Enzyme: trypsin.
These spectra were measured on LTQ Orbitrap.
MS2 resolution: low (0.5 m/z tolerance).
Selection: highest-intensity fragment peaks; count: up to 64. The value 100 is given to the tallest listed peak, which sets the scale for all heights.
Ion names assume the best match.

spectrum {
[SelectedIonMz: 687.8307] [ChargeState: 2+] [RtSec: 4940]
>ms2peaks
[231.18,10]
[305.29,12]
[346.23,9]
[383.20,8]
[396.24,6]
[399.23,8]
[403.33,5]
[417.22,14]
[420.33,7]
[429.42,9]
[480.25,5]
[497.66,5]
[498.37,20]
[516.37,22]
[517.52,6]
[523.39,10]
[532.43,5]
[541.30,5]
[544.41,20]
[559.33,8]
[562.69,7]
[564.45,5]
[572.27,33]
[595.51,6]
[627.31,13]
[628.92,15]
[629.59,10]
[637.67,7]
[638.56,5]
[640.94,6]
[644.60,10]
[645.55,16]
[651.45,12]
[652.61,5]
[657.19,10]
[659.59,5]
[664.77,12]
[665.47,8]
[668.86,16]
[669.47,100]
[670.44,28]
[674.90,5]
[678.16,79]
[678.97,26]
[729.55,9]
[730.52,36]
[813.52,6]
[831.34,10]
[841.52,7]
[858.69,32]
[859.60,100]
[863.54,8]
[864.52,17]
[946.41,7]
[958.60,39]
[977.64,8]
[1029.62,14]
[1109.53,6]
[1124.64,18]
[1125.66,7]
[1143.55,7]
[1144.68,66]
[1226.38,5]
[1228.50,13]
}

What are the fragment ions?
y3 +YLK[Label:13C(6)] (429.42) | y4 +D (544.41) | y5 +W (730.52) | y6 +E (859.60) | y7 +V (958.60) | y8 +A (1029.62) | y9 +D (1144.68) | b2 +TE (231.18) | b3 +D (346.23) | b4 +A (417.22) | b5 +V (516.37) | b7 +EW (831.34) | b8 +D (946.41) | b9 +Y (1109.53) | y6-H2O (841.52) | b4-H2O (399.23) | b5-H2O (498.37) | b6-H2O (627.31) | b7-H2O (813.52) | b5 iso1 (517.52)

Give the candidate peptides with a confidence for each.
TEDAVEWDYLK[Label:13C(6)] [0.99]